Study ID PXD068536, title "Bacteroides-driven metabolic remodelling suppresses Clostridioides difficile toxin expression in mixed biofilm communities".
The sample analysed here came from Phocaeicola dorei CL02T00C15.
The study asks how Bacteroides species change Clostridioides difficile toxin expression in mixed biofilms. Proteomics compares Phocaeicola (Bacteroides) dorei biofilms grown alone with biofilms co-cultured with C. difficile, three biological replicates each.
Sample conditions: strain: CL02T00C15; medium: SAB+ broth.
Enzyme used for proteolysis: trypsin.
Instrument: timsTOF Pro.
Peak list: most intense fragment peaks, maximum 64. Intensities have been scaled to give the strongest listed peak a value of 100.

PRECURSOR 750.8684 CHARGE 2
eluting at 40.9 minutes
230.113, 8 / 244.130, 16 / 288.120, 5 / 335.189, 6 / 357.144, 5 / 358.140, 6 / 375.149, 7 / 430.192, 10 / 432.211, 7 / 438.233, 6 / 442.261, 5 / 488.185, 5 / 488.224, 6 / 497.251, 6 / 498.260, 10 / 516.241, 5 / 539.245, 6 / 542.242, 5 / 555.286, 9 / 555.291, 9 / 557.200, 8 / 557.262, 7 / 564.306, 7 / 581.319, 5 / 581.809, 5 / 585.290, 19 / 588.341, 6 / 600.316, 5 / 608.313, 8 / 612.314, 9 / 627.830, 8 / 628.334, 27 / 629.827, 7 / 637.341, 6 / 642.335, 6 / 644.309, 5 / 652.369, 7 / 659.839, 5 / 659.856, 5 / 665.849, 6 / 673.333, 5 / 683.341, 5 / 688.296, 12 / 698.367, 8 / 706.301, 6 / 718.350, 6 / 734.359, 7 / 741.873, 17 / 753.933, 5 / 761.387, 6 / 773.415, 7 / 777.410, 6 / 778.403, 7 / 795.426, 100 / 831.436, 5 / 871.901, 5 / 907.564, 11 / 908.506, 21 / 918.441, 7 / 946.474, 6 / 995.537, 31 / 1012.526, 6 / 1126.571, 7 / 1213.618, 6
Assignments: y3 +TSK (335.189), y4 +Y (498.260), y5 +S (585.290), y6 +L (698.367), y7 +P (795.426), y8 +L (908.506), y9 +S (995.537), y10 +M (1126.571), y11 +S (1213.618), b3 +AES (288.120), b4 +S (375.149), b7 +MSL (706.301), y7-H2O (777.410), y7-NH3 (778.403), y10-NH3^2+ (555.286), b4-H2O (357.144), b5-H2O (488.185), b7-H2O (688.296), parent-H2O^2+ (741.873)
Suggested sequence: AESSMSLPLSYTSK (secure)
Mass error: +3.0 ppm
Matched intensity: 47%
Backbone bonds with an ion: 9 of 13
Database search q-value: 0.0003
Measured neutral mass: 1499.722 Da
Order not shown by the fragments: A1-S3, T12-K14